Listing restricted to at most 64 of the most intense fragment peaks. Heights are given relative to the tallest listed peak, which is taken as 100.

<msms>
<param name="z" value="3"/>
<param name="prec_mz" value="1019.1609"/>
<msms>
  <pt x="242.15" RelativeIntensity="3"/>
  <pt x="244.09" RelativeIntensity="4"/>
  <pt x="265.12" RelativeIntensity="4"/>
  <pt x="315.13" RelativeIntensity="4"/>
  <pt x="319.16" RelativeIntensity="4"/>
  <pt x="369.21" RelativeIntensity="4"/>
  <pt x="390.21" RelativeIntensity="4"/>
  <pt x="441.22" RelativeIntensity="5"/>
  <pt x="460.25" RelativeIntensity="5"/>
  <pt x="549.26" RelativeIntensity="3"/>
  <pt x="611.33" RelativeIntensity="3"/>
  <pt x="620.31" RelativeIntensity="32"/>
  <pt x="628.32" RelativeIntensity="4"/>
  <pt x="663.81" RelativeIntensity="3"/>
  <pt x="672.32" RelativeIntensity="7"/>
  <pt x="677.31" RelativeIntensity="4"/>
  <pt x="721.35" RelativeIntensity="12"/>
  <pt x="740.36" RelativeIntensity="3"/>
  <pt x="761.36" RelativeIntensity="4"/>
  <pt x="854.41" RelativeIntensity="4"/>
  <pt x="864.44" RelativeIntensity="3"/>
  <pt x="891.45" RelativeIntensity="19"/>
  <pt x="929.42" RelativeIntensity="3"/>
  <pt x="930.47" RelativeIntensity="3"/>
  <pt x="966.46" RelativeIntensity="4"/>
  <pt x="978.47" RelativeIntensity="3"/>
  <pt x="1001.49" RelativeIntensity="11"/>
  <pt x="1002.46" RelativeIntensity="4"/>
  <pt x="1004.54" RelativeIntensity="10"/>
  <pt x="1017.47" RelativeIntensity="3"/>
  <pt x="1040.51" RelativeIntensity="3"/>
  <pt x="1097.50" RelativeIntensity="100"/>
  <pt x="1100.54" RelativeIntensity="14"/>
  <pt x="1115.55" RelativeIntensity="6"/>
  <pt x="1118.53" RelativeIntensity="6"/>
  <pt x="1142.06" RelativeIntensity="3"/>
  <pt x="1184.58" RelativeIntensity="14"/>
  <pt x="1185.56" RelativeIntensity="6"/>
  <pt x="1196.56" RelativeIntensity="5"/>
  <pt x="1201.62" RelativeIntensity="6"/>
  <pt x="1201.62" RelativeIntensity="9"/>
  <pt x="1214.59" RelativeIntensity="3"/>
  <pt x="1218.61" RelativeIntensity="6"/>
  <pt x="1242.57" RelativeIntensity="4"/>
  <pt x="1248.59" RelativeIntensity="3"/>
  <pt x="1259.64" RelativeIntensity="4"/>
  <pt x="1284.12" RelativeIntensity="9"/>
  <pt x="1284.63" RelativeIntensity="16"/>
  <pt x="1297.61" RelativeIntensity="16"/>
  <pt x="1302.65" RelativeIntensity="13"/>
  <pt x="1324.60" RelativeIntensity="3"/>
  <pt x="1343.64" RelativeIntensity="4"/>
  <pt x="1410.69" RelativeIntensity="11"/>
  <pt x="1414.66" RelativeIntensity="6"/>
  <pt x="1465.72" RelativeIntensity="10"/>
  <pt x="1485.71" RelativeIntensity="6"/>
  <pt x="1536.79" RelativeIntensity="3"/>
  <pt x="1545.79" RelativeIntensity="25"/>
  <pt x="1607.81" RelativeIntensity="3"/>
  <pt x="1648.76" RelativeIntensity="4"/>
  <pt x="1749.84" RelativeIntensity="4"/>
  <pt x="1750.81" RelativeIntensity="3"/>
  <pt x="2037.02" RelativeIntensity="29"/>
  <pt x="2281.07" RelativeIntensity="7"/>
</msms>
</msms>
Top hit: GVFHGIENFVNEAAYM[Carbamidomethyl]SQLGLTPGFGDK
Probability correct: 75%
Other candidates: other (25%)
Annotation:
mz,ion
319.16,y3
620.31,y6
721.35,y7
891.45,y9
1004.54,y10
978.47,y18²⁺
441.22,b4
611.33,b6
740.36,b7
854.41,b8
1001.49,b9
1100.54,b10
1214.59,b11
1343.64,b12
672.32,b12²⁺
1414.66,b13
1485.71,b14
1648.76,b15
1218.61,b22²⁺
1201.62,y12-H2O
1196.56,b11-H2O
663.81,b12-NH3²⁺
1017.47,b18-H2O²⁺
315.13,internal NEA
369.21,internal GLTP

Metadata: Species sampled: Danio rerio. Sample conditions: material: regenerating mandible tissue. Peptides were produced with trypsin as the protease. What were the spectra measured on? Q Exactive HF. Fragment m/z values are singly charged equivalents where a charge could be assigned, and as recorded otherwise.